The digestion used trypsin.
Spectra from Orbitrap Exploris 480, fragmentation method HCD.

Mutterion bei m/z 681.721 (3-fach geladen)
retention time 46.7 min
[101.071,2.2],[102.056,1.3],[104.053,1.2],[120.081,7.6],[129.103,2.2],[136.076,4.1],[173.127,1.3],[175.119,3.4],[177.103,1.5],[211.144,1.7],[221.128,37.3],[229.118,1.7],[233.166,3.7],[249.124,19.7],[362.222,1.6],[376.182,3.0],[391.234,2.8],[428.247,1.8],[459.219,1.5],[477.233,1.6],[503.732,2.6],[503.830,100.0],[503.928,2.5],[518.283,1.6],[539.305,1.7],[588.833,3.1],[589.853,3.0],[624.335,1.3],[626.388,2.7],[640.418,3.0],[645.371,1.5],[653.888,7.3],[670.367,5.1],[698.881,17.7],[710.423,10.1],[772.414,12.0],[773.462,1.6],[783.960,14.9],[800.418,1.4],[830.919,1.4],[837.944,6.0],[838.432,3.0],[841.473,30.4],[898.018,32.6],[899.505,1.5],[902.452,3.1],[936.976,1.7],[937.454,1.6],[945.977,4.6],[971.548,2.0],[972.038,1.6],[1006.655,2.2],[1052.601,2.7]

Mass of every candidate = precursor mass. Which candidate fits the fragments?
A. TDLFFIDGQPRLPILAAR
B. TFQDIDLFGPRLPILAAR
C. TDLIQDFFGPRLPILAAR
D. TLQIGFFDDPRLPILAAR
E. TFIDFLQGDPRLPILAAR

E; TFIDFLQGDPRLPILAAR. b and y ions matched: 10 for A, 8 for B, 6 for C, 6 for D and 14 for E.

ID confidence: secure
Interpreted peaks:
503.830: y9++
221.128: a2+
898.018: y16++
841.473: y15++
249.124: b2+
783.960: y14++
710.423: y13++
120.081: immonium F
653.888: y12++
175.119: y1+
640.418: y6+
589.853: y11++
1006.655: y9+
101.071: immonium Q
971.548: y17++
229.118: internal ID
211.144: internal LP
477.233: b4+
645.371: y12-NH3++
899.505: b16++
459.219: b4-H2O+